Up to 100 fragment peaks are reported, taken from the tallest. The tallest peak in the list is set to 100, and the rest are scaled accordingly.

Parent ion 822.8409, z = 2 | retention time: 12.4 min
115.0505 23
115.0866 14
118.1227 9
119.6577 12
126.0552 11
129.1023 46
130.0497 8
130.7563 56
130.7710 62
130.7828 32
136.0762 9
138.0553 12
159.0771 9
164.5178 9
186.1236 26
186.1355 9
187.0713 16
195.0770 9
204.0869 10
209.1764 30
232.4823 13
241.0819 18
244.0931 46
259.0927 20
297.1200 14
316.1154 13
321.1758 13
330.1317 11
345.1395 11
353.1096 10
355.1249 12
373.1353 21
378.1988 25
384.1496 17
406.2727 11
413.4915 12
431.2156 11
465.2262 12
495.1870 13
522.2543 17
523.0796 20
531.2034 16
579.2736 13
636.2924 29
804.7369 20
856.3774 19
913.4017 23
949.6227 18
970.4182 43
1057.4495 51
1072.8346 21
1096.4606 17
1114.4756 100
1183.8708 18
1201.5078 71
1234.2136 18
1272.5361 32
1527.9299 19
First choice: GGEEASGSGGGYGGGSGKSS
Conf.: almost certain
Other candidates: none close
PTMs: none
Bonds covered: 15 of 19
From protein: Keratin, type I cytoskeletal 9 (KRT9, P35527)
Position in protein: 602-621
Stretches of unproven order: G11-Y12, K18-S20
Annotation: 115.0505 b(2), 136.0762 imm Y, 159.0771 internal AS, 186.1236 internal GK, 187.0713 internal GE, 241.0819 internal EE-H2O, 244.0931 b(3), 259.0927 internal EE, 316.1154 internal GEE, 321.1758 y(3), 330.1317 internal EEA, 345.1395 a(4), 355.1249 b(4)-H2O, 373.1353 b(4), 378.1988 y(4), 465.2262 y(5), 522.2543 y(6), 531.2034 b(6), 579.2736 y(7), 636.2924 y(8), 856.3774 y(10), 913.4017 y(11), 970.4182 y(12), 1057.4495 y(13), 1096.4606 y(14)-H2O, 1114.4756 y(14), 1201.5078 y(15), 1272.5361 y(16)

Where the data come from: This sample is of Homo sapiens origin. The study sought tumor-specific antigens for an anti-leukemia vaccine by deep profiling of MHC class I-presented peptides from primary acute myeloid leukemia samples of 19 patients. Immunopeptidomes were searched against personalized canonical proteomes derived from each patient's RNA sequencing. One patient sample was expanded as a xenograft tumor in immunodeficient mice. Note that the peptides were measured with no protease digestion. The measurements were made on Q Exactive HF.